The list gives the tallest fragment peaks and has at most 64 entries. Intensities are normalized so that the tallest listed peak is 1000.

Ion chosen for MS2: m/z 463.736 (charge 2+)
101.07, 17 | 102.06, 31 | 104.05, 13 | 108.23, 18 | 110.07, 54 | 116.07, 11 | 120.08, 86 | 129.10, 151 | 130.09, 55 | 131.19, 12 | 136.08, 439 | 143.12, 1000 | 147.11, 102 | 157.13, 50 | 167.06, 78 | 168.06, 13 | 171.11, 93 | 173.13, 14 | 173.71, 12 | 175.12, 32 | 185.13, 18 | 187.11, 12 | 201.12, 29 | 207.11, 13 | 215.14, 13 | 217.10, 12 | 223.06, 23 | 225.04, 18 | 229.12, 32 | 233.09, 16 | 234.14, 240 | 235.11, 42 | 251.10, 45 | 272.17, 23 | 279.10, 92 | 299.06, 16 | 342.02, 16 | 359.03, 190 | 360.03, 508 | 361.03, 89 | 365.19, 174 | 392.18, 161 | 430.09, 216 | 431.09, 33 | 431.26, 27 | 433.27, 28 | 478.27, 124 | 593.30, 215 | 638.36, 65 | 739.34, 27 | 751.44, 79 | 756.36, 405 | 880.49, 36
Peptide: GIYDIMSK
P(correct): 0.99
Chemical formula: C41H67N9O13S
Matched intensity: 64%
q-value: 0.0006
Observed mass: 925.457 Da
Peak assignments:
101.07, 17 = ? | 102.06, 31 = ? | 104.05, 13 = imm. M | 108.23, 18 = ? | 110.07, 54 = ? | 116.07, 11 = ? | 120.08, 86 = ? | 129.10, 151 = y1-H2O+ | 130.09, 55 = y1-NH3+ | 131.19, 12 = ? | 136.08, 439 = imm. Y | 143.12, 1000 = a2+ | 147.11, 102 = y1+ | 157.13, 50 = ? | 167.06, 78 = ? | 168.06, 13 = ? | 171.11, 93 = b2+ | 173.13, 14 = ? | 173.71, 12 = ? | 175.12, 32 = ? | 185.13, 18 = ? | 187.11, 12 = ? | 201.12, 29 = internal DI-CO | 207.11, 13 = ? | 215.14, 13 = ? | 217.10, 12 = ? | 223.06, 23 = ? | 225.04, 18 = ? | 229.12, 32 = internal DI | 233.09, 16 = ? | 234.14, 240 = y2+ | 235.11, 42 = ? | 251.10, 45 = internal YD-CO | 272.17, 23 = ? | 279.10, 92 = internal YD | 299.06, 16 = ? | 342.02, 16 = ? | 359.03, 190 = ? | 360.03, 508 = ? | 361.03, 89 = ? | 365.19, 174 = y3+ | 392.18, 161 = internal IYD | 430.09, 216 = ? | 431.09, 33 = ? | 431.26, 27 = ? | 433.27, 28 = ? | 478.27, 124 = y4+ | 593.30, 215 = y5+ | 638.36, 65 = ? | 739.34, 27 = y6-NH3+ | 751.44, 79 = ? | 756.36, 405 = y6+ | 880.49, 36 = ?

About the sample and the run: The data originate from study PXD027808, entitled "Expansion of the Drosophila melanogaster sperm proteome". In terms of species, the sample is from Drosophila melanogaster. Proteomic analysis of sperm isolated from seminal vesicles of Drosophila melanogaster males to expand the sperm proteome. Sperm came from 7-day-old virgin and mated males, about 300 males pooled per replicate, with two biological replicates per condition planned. Sample conditions: strain: w1118; material: sperm from seminal vesicles; time: 7 days old; medium: cornmeal medium. The digestion used trypsin. Data were collected on Q Exactive.